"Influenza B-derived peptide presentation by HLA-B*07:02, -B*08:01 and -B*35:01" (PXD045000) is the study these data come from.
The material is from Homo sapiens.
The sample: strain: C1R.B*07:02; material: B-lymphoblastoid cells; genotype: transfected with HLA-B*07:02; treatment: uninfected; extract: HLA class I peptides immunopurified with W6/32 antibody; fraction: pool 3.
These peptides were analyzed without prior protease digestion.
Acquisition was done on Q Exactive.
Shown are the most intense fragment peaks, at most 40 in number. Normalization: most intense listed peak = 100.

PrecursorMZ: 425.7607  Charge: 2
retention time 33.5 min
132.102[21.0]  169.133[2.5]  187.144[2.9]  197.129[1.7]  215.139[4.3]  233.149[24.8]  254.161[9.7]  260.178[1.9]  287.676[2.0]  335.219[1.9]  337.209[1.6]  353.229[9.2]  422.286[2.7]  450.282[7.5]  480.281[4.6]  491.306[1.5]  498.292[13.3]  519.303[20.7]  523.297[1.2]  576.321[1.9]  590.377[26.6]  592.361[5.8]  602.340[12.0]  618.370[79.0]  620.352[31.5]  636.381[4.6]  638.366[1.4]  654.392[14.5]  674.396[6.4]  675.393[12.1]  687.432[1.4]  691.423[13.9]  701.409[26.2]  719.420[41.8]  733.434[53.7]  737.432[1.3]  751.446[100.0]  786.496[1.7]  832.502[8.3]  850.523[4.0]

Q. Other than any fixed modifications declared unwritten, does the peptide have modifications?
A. No modifications to list.

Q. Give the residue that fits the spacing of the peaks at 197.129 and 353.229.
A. The gap amounts to 156.100; the matching residue is arginine (R) at residue mass 156.101.

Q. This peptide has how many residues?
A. Residue count: 8.

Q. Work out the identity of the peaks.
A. 132.10 (y1), 233.15 (y2), 498.29 (y5), 654.39 (y6), 751.45 (y7), 197.13 (b2), 353.23 (b3), 450.28 (b4), 618.37 (b6), 719.42 (b7), 215.14 (y2-H2O), 480.28 (y5-H2O), 636.38 (y6-H2O), 733.43 (y7-H2O), 335.22 (b3-H2O), 701.41 (b7-H2O), 169.13 (a2), 422.29 (a4), 590.38 (a6), 691.42 (a7), 254.16 (internal PR), 519.30 (internal PRPPA), 620.35 (internal PRPPAT)

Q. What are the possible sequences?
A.
#1 VPRPPATL [0.99]